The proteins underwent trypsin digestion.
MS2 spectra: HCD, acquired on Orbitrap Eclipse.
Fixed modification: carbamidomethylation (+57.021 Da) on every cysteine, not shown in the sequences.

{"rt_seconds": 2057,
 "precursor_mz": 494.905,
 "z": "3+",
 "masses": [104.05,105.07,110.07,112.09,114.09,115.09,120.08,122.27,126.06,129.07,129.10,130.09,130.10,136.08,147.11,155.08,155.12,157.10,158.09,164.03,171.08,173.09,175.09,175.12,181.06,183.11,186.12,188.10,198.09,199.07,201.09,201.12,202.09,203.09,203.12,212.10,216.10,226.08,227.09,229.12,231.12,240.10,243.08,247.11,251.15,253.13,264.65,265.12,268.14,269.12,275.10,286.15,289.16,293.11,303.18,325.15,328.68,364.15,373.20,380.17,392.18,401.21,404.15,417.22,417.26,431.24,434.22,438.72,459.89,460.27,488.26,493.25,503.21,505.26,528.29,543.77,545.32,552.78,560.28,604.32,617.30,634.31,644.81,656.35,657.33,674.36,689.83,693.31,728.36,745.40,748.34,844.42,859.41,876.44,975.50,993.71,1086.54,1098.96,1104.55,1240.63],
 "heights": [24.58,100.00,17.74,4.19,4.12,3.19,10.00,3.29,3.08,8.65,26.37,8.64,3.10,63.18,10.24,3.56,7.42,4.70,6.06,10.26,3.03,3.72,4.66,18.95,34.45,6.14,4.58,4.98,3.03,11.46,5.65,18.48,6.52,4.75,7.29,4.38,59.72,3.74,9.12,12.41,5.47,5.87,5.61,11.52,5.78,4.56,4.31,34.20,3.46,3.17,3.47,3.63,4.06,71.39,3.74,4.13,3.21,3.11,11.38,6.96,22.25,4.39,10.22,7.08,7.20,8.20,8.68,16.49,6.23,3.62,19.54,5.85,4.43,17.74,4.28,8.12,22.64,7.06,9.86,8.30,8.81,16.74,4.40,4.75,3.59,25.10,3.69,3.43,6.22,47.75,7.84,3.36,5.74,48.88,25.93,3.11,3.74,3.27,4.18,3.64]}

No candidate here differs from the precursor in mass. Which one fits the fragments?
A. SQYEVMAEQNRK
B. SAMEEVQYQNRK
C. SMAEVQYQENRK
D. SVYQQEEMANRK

The answer is A, SQYEVMAEQNRK.

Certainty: 99%
Annotation: internal YE 293.11, imm. Y 136.08, b2 216.10, y7 876.44, y6 745.40, internal YE-CO 265.12, y1-H2O 129.10, y8 975.50, y5 674.36, imm. M 104.05, y4 545.32, internal YEV 392.18, y8²⁺ 488.26, internal EV-CO 201.12, y10²⁺ 634.31, y7²⁺ 438.72, internal EV 229.12, b2-NH3 199.07, y6²⁺ 373.20, y1 147.11, y1-NH3 130.09, y9-H2O²⁺ 543.77, internal VM-CO 203.12, y3 417.26, y9²⁺ 552.78, y6-NH3 728.36, y7-NH3 859.41, internal AE 201.09, internal VM 231.12, a2 188.10, internal MA 203.09, y5-H2O 656.35, internal MA-CO 175.09, y4-NH3²⁺ 264.65, y4-NH3 528.29, imm. R-NH3 112.09, y9 1104.55, y9-H2O 1086.54, internal AE-CO 173.09, y11-NH3²⁺ 689.83, y5-NH3 657.33, internal YE-H2O 275.10, y5-H2O²⁺ 328.68, b2-H2O 198.09